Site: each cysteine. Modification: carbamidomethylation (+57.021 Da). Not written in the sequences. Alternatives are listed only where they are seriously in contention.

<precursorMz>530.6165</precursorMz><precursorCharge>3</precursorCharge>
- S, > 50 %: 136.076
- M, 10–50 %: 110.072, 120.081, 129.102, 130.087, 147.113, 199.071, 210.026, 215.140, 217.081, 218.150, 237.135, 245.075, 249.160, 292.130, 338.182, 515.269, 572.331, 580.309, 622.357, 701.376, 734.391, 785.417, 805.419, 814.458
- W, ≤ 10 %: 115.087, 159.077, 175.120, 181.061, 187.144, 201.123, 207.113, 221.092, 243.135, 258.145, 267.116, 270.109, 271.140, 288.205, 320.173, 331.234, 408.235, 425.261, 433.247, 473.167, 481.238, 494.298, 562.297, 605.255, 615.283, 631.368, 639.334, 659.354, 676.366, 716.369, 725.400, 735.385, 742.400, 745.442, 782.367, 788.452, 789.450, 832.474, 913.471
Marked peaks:
m/z 147.113: y1 +K
m/z 218.150: y2 +A
m/z 331.234: y3 +L
m/z 494.298: y4 +Y
m/z 622.357: y6 +GA
m/z 785.417: y7 +Y
m/z 913.471: y9 +GA
m/z 237.135: b2 +VH
m/z 338.182: b3 +T
m/z 580.309: b5 +IE
m/z 805.419: b8 +PGA
m/z 129.102: y1-18
m/z 130.087: y1-17
m/z 201.123: y2-17
m/z 320.173: b3-18
m/z 562.297: b5-18
m/z 659.354: b6-18
m/z 716.369: b7-18
m/z 187.144: int(TI-28)
m/z 215.140: int(TI)
m/z 221.092: int(YG)
m/z 243.135: int(IE)
m/z 292.130: int(GAY)
m/z 481.238: int(HTIE)
m/z 110.072: immonium H
m/z 136.076: immonium Y
Likeliest peptide: VHTIEPGAYGAYLAK (very high)
PTMs: none; Calculated monoisotopic mass: 1588.8249 Da; Precursor error: +1.7 ppm; Explained intensity: 55%; Backbone bonds with an ion: 10 of 14; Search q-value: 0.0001

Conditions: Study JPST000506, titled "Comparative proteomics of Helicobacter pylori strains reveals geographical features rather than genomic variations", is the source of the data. The sample: organism: Helicobacter pylori. Digestion: trypsin.